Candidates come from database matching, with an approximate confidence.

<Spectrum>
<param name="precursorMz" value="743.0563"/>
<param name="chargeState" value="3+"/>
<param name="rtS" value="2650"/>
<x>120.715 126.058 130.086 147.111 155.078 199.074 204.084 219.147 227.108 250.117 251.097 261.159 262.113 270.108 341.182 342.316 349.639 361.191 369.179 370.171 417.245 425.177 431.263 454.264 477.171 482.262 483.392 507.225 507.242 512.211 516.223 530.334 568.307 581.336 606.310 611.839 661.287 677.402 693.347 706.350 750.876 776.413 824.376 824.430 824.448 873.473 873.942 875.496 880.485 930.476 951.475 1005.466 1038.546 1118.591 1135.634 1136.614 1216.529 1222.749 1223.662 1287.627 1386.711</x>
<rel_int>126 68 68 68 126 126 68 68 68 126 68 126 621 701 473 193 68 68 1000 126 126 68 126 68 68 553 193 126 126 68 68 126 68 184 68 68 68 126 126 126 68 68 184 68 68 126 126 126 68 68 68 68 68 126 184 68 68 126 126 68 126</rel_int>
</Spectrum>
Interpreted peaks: 147.111: y1 +K, 261.159: y2 +N, 431.263: y4 +AV, 530.334: y5 +V, 880.485: y8 +HNV, 1038.546: y10 +SA, 1135.634: y11 +P, 568.307: y11²⁺, 611.839: y12²⁺ +S, 693.347: y13²⁺ +Y, 873.473: y16²⁺ +VFN, 155.078: b2 +[Delta:H(2)C(2)]-AG, 270.108: b3 +D, 369.179: b4 +V, 482.262: b5 +L, 581.336: b6 +V, 1005.466: b9 +FNY, 130.086: y1-NH3, 1118.591: y11-NH3, 824.430: b8-H2O, 341.182: a4, 454.264: a5, 361.191: VFN internal, 425.177: FNY internal, 507.225: PSAHN internal, 512.211: FNYS internal, 606.310: PSAHNV internal
Putative IDs:
1. [Delta:H(2)C(2)]-AGDVLVFNYSPSAHNVVAVNK, probability 90%
PTMs: an acetaldehyde adduct on the N-terminus
Calculated monoisotopic mass: 2226.1433 Da
Cleavages seen: 14 of 20
Observed mass: 2226.147 Da

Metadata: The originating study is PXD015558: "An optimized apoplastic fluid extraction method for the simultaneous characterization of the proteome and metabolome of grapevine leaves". The sample was sourced from Vitis vinifera. Sample details: material: leaf apoplastic fluid; extract: apoplastic proteins, methanol/ammonium acetate precipitated, in-gel trypsin digest. Protease: trypsin. Instrument for these spectra: TripleTOF 6600.